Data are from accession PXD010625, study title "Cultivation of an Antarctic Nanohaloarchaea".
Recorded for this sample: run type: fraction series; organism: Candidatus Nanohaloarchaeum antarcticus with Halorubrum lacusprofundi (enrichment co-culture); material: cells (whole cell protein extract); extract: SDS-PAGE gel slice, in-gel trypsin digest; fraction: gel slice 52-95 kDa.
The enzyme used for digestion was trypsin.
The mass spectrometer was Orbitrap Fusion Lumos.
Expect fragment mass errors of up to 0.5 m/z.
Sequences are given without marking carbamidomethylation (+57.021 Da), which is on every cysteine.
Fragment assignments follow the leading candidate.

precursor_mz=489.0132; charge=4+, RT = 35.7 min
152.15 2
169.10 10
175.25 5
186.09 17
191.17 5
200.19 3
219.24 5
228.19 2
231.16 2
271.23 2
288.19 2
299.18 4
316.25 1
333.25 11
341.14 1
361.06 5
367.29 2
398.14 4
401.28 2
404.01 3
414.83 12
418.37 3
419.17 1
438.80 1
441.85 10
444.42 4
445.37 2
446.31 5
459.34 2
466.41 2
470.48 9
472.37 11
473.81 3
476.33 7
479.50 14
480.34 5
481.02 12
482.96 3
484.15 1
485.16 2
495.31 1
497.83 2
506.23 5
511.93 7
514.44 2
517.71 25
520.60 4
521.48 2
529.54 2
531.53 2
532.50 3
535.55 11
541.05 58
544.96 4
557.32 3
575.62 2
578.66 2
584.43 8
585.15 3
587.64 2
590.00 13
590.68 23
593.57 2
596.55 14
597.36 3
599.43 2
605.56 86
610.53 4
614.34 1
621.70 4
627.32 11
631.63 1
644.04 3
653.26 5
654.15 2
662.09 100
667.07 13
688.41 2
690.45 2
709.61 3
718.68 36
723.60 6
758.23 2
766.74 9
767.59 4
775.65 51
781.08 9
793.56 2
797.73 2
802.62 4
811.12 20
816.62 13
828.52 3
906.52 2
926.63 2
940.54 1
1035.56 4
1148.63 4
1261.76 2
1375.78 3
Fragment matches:
- 169.10: b2-NH3+
- 175.25: y1+
- 186.09: b2+
- 333.25: b3+
- 414.83: y7++
- 441.85: y11+++
- 472.37: y8++
- 479.50: y12+++
- 517.71: y13+++
- 541.05: y9++
- 590.00: y15+++
- 596.55: y10-H2O++
- 605.56: y10++
- 662.09: y11++
- 718.68: y12++
- 766.74: y13-H2O++ or y13-NH3++
- 775.65: y13++
- 811.12: y14++
- 828.52: y7+
Top candidate: GQFANLIEHDVLARVDR (0.99)
Monoisotopic mass: 1952.0228 Da
Mass error: +0.5 ppm
Cleavages seen: 10 of 16
Measured neutral mass: 1952.024 Da